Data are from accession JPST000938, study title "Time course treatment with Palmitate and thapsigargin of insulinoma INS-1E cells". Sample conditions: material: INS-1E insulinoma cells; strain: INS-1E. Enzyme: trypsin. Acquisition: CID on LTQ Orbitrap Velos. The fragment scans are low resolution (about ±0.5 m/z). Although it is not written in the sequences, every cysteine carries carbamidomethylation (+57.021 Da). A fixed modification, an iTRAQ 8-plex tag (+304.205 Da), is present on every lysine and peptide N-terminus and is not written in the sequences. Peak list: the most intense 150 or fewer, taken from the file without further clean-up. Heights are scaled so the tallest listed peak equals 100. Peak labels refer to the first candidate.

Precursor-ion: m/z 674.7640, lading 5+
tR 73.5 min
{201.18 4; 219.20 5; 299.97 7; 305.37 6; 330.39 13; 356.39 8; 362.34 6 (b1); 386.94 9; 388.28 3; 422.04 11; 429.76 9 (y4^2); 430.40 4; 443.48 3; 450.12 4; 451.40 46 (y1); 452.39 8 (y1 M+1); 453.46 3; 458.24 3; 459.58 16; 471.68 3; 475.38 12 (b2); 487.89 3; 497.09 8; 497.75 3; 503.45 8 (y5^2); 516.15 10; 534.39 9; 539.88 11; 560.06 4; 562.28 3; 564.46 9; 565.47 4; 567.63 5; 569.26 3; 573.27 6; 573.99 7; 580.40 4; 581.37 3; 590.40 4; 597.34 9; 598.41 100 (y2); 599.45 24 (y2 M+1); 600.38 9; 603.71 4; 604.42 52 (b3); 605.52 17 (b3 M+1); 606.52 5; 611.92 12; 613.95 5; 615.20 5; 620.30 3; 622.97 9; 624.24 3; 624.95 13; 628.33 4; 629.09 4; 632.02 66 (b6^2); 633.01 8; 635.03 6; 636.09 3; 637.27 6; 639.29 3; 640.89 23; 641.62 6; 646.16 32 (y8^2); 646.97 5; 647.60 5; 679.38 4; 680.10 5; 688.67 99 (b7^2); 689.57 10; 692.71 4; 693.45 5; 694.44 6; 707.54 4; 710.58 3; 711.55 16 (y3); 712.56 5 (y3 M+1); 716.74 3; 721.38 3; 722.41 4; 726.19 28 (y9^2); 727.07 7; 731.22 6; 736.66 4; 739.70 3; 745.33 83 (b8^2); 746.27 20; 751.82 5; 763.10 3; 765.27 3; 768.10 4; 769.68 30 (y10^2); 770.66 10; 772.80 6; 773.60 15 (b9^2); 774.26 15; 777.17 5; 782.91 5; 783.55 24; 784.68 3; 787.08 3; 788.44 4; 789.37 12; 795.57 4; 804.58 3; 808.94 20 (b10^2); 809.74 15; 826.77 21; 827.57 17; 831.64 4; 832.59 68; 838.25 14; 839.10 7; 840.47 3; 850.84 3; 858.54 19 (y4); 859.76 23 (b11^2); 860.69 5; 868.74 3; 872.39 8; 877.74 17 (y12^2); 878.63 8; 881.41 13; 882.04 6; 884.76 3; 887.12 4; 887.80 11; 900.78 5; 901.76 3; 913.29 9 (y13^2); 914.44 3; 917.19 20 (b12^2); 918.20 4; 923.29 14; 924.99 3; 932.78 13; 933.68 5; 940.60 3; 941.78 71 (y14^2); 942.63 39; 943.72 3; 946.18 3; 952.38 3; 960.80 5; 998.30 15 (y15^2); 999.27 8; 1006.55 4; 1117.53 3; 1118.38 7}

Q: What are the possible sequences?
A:
  GLEPEKIIGATDSCGDLM[Oxidation]FLM[Oxidation]K (99%)